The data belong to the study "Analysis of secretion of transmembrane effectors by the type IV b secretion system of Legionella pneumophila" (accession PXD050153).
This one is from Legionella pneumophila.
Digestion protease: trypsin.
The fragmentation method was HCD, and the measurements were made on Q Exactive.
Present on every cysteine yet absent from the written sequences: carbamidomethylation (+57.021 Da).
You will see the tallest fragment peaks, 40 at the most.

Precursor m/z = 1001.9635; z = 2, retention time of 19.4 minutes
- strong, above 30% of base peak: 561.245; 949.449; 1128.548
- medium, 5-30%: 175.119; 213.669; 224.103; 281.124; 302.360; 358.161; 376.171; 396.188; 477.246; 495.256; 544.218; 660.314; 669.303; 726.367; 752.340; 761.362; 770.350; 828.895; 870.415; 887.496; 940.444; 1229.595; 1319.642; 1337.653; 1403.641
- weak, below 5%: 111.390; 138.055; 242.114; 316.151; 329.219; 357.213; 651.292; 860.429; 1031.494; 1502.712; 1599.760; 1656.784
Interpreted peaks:
| m/z | ion |
|---|---|
| 175.119 | y1 +R |
| 561.245 | y4 +PCE |
| 660.314 | y5 +V |
| 761.362 | y6 +T |
| 860.429 | y7 +V |
| 1031.494 | y9 +GN |
| 1128.548 | y10 +P |
| 1229.595 | y11 +T |
| 544.218 | y4-NH3 |
Match: AGTMGPVCTPGNVTVPCER
Chance of being right: 90%
Alternatives: none
PTMs: only the fixed ones | Elemental formula: C81H135N25O28S3 | Error: +2.7 ppm | Cleavages seen: 8 of 18 | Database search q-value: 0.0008 | Residues the ladder does not order: A1-C8, G11-N12, P16-E18